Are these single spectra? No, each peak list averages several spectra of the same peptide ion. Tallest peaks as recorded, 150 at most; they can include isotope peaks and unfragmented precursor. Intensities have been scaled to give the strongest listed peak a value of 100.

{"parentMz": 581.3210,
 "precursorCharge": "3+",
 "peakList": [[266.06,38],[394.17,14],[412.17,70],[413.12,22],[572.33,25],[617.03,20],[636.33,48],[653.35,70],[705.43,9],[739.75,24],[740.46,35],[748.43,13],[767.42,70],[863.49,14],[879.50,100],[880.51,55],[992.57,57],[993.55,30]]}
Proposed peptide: YVETQ[+0.9840]QLLLQIAGHK
Probability: 35%
Alternative assignments: YVETQQ[+0.9840]LLLQIAGHK (30%); YVETQQLLLQ[+0.9840]IAGHK (20%)
The doubt is over which residue is modified.
Source protein: Phosphoenolpyruvate carboxylase 1 (PEP1, P04711)
What each peak is, assuming the first:
- 412.17: y4
- 653.35: y6
- 879.50: y8
- 992.57: y9
- 740.46: y13^2+
- 863.49: b7
- 266.06: y2-H2O
- 394.17: y4-H2O
- 636.33: y6-NH3
- 617.03: y11-NH3^2+
- 413.12: y4 M+1
- 880.51: y8 M+1
- 993.55: y9 M+1

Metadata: Species sampled: Zea mays. The fragments were produced by HCD. The fragment scans are low resolution (about ±0.5 m/z).